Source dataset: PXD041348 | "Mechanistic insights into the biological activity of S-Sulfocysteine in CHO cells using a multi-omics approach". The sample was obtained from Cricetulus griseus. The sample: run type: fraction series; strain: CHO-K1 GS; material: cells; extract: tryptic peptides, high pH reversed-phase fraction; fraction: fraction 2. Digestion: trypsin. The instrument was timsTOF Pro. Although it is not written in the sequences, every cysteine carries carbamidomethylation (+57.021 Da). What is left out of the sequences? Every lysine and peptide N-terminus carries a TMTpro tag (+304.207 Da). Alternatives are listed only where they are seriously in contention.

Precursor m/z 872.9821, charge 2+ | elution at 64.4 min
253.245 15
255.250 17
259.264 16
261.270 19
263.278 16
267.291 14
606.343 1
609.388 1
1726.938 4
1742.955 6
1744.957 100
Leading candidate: TAESSAVADTGK
Confidence: 0.60
Alternatives: other (0.40)
Precursor neutral mass: 1743.950 Da
Ions assigned: 606.343 = b3; 609.388 = y3; 1744.957 = prec